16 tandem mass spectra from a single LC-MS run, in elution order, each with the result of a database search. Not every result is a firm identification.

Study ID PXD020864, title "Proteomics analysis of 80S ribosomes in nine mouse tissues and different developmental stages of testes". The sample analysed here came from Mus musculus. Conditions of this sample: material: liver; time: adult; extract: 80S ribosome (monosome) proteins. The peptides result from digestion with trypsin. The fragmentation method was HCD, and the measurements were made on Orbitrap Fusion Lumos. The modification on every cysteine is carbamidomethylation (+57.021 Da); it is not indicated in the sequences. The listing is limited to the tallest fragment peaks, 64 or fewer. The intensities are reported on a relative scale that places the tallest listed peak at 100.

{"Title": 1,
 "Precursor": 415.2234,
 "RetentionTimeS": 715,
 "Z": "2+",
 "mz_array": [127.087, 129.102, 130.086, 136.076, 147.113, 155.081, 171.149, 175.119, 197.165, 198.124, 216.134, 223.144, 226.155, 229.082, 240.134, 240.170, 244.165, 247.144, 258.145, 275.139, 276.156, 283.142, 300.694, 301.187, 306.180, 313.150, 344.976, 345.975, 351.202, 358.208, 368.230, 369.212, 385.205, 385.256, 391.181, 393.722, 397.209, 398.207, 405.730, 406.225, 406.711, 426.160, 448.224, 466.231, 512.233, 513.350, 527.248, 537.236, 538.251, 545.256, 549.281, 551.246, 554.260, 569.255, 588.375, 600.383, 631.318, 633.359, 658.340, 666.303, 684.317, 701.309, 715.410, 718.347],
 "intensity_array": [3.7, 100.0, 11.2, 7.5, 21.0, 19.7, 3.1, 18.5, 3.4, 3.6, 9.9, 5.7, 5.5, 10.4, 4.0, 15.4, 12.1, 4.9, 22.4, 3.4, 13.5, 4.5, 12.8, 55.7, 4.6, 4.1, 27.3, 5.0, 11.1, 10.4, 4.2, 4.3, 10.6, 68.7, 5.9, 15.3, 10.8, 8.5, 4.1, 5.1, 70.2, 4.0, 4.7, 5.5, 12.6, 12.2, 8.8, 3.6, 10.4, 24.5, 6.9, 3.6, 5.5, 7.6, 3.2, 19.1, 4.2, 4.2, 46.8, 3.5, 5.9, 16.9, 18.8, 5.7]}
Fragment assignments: y1-H2O (129.102) | precursor-NH3 2+ (406.711) | y3 (301.187) | y6 (658.340) | y5 (545.256) | y1 (147.113) | b4-NH3 (512.233) | y2 (244.165) | y1-NH3 (130.086) | b3-NH3 (397.209) | y5-H2O (527.248) | y4-H2O (398.207) | b5-NH3 (569.255) | y2-H2O (226.155) | b6-NH3 (666.303)
Candidate: (carb)-KLEDGPK (confidence 0.90)
Mods: carbamylation on the N-terminus
Precursor mass error: -2.3 ppm
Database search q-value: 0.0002

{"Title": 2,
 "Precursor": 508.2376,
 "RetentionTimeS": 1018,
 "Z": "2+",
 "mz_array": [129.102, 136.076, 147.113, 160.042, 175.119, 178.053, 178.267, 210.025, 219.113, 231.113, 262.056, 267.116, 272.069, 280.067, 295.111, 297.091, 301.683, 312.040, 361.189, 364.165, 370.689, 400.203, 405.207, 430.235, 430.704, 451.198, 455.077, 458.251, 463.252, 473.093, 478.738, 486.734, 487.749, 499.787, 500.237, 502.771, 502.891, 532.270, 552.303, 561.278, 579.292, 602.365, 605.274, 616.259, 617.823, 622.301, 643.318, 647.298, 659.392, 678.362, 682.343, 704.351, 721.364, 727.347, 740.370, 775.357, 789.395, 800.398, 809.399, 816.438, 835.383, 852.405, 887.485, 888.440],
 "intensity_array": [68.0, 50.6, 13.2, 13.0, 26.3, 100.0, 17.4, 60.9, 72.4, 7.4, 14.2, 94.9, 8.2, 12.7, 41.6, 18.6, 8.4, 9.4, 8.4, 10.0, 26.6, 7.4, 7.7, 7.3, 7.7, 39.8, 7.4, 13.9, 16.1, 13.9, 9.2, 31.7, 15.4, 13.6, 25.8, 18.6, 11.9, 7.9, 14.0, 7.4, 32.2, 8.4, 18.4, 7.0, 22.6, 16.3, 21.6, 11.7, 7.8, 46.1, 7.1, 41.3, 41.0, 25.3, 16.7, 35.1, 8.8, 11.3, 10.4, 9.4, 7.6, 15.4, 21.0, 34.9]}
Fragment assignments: a2 (267.116) | y1-H2O (129.102) | imm Y (136.076) | b2 (295.111) | y6 (721.364) | y4 (451.198) | y5-NH3 (605.274) | y5 (622.301) | y7 (852.405) | y1 (147.113) | y3 (364.165) | y6 2+ (361.189) | y7-NH3 (835.383)
Candidate: YMVK(carb)SCGK (confidence 0.85)
Mods: carbamylation on K4
Precursor mass error: -2.0 ppm
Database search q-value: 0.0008

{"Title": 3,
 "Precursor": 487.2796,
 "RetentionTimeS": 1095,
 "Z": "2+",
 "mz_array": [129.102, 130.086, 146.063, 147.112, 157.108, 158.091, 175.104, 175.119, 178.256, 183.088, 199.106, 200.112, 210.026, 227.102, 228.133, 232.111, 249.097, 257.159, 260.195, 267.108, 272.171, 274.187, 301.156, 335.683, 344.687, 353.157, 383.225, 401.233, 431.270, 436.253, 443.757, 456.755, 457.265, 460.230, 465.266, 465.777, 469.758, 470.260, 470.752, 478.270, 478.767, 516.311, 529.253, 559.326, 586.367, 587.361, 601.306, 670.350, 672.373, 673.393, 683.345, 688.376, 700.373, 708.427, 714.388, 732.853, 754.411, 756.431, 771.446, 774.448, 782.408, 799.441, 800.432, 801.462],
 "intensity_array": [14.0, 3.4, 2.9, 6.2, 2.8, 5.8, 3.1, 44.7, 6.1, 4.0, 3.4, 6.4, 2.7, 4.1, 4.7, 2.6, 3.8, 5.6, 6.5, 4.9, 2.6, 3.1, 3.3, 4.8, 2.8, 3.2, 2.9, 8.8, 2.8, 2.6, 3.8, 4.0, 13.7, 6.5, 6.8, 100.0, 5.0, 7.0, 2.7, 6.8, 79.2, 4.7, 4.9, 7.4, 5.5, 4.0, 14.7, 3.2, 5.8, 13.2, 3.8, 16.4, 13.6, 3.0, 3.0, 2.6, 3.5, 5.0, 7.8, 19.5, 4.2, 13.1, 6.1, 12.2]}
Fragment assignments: precursor-NH3 2+ (478.767) | y1 (175.119) | y7 (774.448) | b5 (601.306) | b6 (700.373) | y6 (673.393) | b7 (799.441) | a7 (771.446) | precursor-H2O 2+ (478.270) | b1 (200.112) | y1-NH3 (158.091) | a6 (672.373) | y2-NH3 (257.159) | y5 (586.367) | y7-H2O (756.431) | b7-NH3 (782.408) | b6-NH3 (683.345) | y2 (274.187) | y1-H2O (157.108)
Candidate: (carb)-RTSVNVVR (confidence 0.80)

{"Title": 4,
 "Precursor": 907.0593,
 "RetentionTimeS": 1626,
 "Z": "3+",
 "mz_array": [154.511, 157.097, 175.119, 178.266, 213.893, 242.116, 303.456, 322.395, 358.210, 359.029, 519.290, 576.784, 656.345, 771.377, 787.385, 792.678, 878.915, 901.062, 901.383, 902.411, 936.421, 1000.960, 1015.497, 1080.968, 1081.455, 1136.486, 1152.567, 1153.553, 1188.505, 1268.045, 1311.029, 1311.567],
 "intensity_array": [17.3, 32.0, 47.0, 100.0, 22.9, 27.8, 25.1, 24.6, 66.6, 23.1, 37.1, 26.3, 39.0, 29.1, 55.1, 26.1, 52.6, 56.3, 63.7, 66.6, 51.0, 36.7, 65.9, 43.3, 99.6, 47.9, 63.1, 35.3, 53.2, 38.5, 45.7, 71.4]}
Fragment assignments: y7 (902.411) | y8 (1015.497) | y9 (1152.567) | precursor-NH3 3+ (901.062) | y6 (787.385) | y21 2+ (1188.505) | y16 2+ (878.915) | y17 2+ (936.421) | y20-NH3 2+ (1136.486) | y1 (175.119) | y19 2+ (1080.968) | y5 (656.345) | y4 (519.290) | y18 2+ (1000.960) | a2 (157.097) | y13 2+ (771.377) | b3 (242.116) | y9 2+ (576.784)
Candidate: PSGTSQCEDGSAGGFQHLDMHSEKR at M+1 (confidence 0.99)
Mods: only the fixed ones
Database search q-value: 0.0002

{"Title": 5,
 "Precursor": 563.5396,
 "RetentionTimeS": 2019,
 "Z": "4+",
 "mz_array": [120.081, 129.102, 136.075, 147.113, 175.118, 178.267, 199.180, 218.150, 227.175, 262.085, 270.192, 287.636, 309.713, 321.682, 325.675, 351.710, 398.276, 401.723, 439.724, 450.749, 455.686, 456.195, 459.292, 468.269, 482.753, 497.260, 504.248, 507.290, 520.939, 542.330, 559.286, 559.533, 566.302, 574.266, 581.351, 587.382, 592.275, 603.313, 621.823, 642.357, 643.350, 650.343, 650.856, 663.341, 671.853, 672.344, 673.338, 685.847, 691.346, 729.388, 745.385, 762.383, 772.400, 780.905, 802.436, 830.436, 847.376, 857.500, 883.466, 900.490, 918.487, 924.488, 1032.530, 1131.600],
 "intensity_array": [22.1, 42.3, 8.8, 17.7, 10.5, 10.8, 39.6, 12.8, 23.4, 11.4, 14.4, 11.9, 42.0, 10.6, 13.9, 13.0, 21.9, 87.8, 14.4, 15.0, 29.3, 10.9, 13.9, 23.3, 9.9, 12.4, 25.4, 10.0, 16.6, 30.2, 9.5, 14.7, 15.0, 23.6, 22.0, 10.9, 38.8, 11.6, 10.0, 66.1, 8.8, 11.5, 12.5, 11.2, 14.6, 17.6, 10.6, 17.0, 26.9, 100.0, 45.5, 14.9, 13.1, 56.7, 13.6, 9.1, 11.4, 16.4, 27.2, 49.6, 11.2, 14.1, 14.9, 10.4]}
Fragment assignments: y15 2+ (780.905) | y14 2+ (745.385) | y1-H2O (129.102) | b5 (592.275) | b6 (691.346) | b5-H2O (574.266) | imm F (120.081) | y1 (147.113) | y15 3+ (520.939) | y11 2+ (566.302) | b7 (762.383) | y10 (1032.530) | precursor-NH3 4+ iso1 (559.533) | y13 2+ (671.853) | y5 (459.292) | y7 2+ (351.710) | y2 (218.150) | y14 3+ (497.260) | b5-H2O 2+ (287.636) | y9 (918.487) | y13-NH3 2+ (663.341) | y6 (587.382) | b6-H2O (673.338) | y11 (1131.600) | y12-NH3 2+ (621.823) | precursor-NH3 4+ (559.286) | y16 2+ (830.436)
Candidate: KTCTTVAFT(-h2o)QVNSEDKGALAK (confidence 0.85)
Mods: dehydration on T9
Precursor mass error: -0.9 ppm
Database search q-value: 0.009

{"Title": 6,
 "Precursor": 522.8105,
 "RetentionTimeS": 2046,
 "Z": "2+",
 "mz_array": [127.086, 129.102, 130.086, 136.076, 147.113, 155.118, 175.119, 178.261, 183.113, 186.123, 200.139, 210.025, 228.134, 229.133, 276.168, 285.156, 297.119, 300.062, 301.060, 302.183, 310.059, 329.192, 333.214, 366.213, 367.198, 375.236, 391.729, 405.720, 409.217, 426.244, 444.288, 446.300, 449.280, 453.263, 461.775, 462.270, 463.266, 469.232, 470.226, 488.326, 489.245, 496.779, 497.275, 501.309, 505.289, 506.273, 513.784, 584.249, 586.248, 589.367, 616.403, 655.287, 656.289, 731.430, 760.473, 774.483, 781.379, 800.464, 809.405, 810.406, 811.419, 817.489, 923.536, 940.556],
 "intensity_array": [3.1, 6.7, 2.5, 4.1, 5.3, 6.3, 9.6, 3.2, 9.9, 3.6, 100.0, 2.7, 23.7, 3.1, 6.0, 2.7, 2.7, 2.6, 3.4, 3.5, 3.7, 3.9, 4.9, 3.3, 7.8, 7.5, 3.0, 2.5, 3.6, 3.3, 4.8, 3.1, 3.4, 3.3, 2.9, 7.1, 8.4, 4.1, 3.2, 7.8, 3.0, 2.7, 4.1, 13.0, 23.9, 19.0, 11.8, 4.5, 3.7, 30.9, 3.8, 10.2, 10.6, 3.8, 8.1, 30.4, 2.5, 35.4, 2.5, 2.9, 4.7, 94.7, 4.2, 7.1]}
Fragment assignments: a2 (200.139) | y7 (817.489) | y7-NH3 (800.464) | y5 (589.367) | b2 (228.134) | y1 (175.119) | y6 (760.473) | y3 (375.236) | y2 (276.168) | b3 (285.156)
Candidate: NIGK(carb)TLVTR (confidence 0.90)
Mods: carbamylation on K4
Precursor mass error: -2.2 ppm
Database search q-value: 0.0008

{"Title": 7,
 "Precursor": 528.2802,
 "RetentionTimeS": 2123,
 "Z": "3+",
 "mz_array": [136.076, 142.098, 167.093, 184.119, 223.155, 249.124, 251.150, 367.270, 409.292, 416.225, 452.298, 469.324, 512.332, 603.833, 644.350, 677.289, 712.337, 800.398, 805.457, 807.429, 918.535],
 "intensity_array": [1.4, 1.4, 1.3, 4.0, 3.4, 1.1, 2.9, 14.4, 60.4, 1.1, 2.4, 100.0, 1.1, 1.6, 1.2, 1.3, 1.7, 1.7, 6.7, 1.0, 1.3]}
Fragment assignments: y6 (712.337) | y11 2+ (603.833) | y12-H2O 2+ (644.350) | a2 (249.124)
Candidate: EFVPVGKIPDTHSR at M+1 (confidence 0.50)

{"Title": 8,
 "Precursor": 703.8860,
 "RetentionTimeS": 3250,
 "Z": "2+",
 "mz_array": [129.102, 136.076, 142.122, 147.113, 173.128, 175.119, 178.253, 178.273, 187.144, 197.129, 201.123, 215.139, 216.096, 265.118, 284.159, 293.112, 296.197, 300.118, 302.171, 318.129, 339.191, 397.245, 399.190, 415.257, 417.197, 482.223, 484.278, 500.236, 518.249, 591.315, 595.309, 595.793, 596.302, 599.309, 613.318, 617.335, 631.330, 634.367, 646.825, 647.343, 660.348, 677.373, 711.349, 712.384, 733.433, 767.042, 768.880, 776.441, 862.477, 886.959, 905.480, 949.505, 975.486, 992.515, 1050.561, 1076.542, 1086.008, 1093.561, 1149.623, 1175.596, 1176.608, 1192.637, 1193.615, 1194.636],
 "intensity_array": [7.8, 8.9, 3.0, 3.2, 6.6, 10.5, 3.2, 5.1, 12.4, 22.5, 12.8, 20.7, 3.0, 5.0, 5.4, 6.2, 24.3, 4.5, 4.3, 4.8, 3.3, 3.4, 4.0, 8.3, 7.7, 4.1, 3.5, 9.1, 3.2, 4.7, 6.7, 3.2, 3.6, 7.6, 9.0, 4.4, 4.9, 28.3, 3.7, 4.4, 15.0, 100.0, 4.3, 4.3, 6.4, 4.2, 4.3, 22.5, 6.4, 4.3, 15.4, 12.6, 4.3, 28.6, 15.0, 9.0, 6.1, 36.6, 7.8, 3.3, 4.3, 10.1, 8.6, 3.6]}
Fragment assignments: y5 (677.373) | y9 (1093.561) | y8 (992.515) | b3-H2O (296.197) | y6 (776.441) | b2-H2O (197.129) | b2 (215.139) | y7 (905.480) | y5-NH3 (660.348) | internal TV (201.123) | a2 (187.144) | y1 (175.119) | y10 (1192.637) | b6-H2O (613.318) | y9-NH3 (1076.542) | b4 (415.257) | internal VTSE (417.197) | internal TV-CO (173.128) | internal TVT-H2O (284.159) | b6 (631.330) | internal TSE (318.129) | internal TSE-H2O (300.118) | y11 2+ (647.343) | b7-H2O (712.384) | y10-NH3 iso1 (1176.608) | internal TVT (302.171) | y8-NH3 (975.486) | b5-H2O (484.278) | b4-H2O (397.245) | y10-NH3 (1175.596)
Candidate: ITVTSEVPFSK(carb)R (confidence 0.85)
Mods: carbamylation on K11
Precursor mass error: +0.7 ppm
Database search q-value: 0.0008

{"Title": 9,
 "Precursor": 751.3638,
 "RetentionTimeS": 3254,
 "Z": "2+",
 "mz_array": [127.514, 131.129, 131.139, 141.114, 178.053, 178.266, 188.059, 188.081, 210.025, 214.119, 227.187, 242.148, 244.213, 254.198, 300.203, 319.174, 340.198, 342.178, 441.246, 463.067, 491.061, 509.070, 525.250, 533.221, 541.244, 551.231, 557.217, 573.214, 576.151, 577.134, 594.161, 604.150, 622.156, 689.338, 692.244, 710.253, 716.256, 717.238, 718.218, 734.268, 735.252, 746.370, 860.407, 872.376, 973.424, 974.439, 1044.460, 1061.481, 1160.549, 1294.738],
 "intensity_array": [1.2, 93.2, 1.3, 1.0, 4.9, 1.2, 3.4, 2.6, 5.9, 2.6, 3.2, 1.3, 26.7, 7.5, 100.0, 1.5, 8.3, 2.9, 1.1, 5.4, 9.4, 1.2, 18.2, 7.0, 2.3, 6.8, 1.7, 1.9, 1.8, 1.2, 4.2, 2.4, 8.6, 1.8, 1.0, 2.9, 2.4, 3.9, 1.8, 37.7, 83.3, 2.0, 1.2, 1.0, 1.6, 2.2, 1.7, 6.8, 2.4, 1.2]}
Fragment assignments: y10 (1061.481) | b3 (342.178) | b2 (214.119) | y11 (1160.549) | y7 (746.370) | y6 (689.338) | y10-NH3 (1044.460) | y3 (319.174) | y8 (860.407) | b4 (441.246)
Candidate: (carb)-GIQVSNNGPCLGSR (confidence 0.40)

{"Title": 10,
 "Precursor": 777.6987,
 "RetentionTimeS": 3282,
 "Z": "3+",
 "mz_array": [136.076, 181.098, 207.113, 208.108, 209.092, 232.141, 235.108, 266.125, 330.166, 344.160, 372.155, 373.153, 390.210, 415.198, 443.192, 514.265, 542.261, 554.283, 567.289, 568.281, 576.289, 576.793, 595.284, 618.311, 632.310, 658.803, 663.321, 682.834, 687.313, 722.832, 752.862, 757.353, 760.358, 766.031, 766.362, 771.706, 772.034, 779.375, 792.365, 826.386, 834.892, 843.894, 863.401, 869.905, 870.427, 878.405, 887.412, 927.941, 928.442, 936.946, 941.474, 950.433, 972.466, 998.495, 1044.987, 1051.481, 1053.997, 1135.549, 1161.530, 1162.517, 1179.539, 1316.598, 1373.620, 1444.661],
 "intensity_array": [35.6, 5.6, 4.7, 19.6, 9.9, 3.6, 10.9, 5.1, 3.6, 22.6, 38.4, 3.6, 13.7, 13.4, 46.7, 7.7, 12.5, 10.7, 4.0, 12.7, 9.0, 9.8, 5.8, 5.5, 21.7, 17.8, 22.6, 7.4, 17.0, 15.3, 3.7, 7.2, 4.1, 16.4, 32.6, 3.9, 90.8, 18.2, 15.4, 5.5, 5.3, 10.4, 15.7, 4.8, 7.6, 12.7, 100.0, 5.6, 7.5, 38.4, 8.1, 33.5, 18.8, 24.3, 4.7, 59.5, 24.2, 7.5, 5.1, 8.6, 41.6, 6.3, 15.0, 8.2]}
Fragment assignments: -
Candidate: unknown

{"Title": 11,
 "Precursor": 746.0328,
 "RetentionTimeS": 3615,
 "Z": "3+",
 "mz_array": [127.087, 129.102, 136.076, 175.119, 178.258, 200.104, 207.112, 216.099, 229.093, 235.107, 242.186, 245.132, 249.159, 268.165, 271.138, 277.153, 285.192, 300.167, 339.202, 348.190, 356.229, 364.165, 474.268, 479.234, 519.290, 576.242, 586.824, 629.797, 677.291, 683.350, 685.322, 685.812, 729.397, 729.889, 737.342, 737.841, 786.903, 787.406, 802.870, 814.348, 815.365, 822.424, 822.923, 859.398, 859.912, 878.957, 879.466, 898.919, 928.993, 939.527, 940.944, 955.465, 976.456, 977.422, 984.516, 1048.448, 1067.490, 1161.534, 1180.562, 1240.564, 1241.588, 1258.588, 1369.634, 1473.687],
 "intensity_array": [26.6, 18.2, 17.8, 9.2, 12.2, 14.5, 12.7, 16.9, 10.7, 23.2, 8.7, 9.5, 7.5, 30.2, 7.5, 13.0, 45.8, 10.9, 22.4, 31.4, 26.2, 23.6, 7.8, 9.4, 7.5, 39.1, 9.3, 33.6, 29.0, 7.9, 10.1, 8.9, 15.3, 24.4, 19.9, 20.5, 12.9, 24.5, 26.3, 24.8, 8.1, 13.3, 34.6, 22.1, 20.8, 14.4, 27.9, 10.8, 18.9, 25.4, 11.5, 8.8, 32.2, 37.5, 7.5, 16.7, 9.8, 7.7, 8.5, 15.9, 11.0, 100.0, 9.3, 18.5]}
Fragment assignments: y11 (1258.588) | b2 (285.192) | y5 (576.242) | y8 (977.422) | y11 2+ (629.797) | y17 2+ (976.456) | internal AYL (348.190) | b2-NH3 (268.165) | y6 (677.291) | b15 2+ (879.466) | y14 2+ (802.870) | b3 (356.229) | y7 (814.348) | y3 (364.165) | internal AY (235.107) | b3-NH3 (339.202) | y15 2+ (859.398) | y13 2+ iso1 (737.841) | y13 2+ (737.342) | y13 (1473.687) | y1-H2O (129.102) | imm Y (136.076) | internal SQ (216.099) | y9 (1048.448) | y11-H2O (1240.564) | b14-NH3 2+ (822.424) | internal YL (277.153) | internal AY-CO (207.112) | y16 2+ (940.944) | y12-NH3 2+ (685.322) | internal LM (245.132) | internal AYLM (479.234) | y12-NH3 (1369.634) | internal PLAYHT (683.350) | y10 (1161.534) | b4 (519.290) | internal YL-CO (249.159)
Candidate: LK(carb)AYLMSQPLAYHTPDCGK (confidence 0.85)
Mods: carbamylation on K2
Precursor mass error: -2.3 ppm

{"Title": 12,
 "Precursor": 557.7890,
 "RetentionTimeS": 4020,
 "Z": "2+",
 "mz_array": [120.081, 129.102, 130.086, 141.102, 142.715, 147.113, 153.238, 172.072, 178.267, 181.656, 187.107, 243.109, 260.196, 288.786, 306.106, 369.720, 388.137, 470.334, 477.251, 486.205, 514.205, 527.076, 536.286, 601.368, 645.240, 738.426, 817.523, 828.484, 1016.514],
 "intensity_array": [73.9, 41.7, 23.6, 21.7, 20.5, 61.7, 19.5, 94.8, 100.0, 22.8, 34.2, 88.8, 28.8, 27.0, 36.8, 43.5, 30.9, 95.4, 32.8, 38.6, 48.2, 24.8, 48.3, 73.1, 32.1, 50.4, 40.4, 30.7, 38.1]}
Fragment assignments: y4 (470.334) | imm F (120.081) | y5 (601.368) | y1 (147.113) | y6 (738.426) | b4 (514.205) | y6 2+ (369.720) | y1-H2O (129.102) | a4 (486.205) | b2 (306.106) | b5 (645.240) | y2 (260.196) | y1-NH3 (130.086)
Candidate: (carb)-DFAHMPLLK (confidence 0.85)
Mods: carbamylation on the N-terminus
Precursor mass error: -0.6 ppm
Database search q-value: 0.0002

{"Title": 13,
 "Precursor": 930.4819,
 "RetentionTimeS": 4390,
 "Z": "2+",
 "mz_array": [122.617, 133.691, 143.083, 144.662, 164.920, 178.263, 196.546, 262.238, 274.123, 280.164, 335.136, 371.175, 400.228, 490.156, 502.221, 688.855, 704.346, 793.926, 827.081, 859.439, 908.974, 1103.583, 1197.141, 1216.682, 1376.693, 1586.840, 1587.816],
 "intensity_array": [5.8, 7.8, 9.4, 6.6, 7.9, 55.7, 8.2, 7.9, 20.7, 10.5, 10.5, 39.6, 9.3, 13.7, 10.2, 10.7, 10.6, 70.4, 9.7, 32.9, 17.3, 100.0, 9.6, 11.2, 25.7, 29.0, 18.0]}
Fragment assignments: y10 (1103.583) | y14 2+ (793.926) | b3 (371.175) | y15 2+ (859.439) | y14 (1586.840) | y12 (1376.693) | b2 (274.123) | y11 (1216.682) | y12 2+ (688.855) | b1 (143.083) | y4 (400.228)
Candidate: (carb)-VMPICLPSKDYIAPGR (confidence 0.40)

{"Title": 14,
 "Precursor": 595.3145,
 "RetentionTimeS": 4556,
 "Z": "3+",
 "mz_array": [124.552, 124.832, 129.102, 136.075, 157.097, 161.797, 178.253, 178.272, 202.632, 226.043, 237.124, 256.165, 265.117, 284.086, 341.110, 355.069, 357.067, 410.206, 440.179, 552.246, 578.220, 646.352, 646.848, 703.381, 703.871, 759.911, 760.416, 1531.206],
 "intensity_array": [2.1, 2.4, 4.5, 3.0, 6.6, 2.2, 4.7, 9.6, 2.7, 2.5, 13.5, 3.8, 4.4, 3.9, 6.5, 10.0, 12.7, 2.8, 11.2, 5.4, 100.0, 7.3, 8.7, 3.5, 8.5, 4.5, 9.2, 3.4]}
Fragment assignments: a2 (237.124) | y12 2+ iso1 (760.416) | y10 2+ iso1 (646.848) | y10 2+ (646.352) | y12 2+ (759.911) | b2 (265.117) | y11 2+ (703.381) | imm Y (136.075)
Candidate: TYINPFVNFLDQRR at M+1 (confidence 0.60)

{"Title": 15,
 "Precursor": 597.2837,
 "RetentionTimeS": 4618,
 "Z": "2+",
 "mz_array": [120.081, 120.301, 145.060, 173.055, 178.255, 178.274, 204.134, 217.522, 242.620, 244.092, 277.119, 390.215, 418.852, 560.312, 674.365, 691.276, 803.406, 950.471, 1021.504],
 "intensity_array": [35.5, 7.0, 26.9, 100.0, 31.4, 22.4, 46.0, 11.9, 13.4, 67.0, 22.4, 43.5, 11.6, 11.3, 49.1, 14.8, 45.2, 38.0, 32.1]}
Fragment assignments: b1 (173.055) | b2 (244.092) | y6 (674.365) | y2 (204.134) | y7 (803.406) | y3 (390.215) | y8 (950.471) | imm F (120.081) | y9 (1021.504) | a1 (145.060) | internal FE (277.119) | b6 (691.276) | y5 (560.312)
Candidate: (carb)-EAFENGLWGK (confidence 0.90)
Mods: carbamylation on the N-terminus
Precursor mass error: +1.3 ppm
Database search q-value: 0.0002

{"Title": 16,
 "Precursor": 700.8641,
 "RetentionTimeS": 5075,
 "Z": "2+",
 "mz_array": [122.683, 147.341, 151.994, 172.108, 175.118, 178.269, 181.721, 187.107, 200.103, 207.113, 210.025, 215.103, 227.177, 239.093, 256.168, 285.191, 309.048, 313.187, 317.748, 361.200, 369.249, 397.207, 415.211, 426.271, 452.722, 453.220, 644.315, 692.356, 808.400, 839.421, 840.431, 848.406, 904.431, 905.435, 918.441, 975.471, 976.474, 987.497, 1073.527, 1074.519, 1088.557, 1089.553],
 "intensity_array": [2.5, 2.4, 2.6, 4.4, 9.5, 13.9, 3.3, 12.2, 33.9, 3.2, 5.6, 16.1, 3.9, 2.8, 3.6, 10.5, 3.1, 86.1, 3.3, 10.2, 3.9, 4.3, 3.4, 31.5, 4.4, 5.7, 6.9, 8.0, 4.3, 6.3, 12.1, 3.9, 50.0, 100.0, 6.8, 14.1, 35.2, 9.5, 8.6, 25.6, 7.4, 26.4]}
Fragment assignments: b3 (313.187) | y7 (904.431) | b2 (200.103) | b4 (426.271) | y8 (975.471) | a3 (285.191) | y2 (361.200) | y1 (175.118) | precursor-NH3 2+ (692.356) | y9 (1088.557) | y5 (644.315) | a2 (172.108) | y7 2+ (452.722) | internal IL (227.177)
Candidate: (carb)-GVILAPYGPEWR (confidence 0.85)
Mods: carbamylation on the N-terminus
Precursor mass error: -8.0 ppm
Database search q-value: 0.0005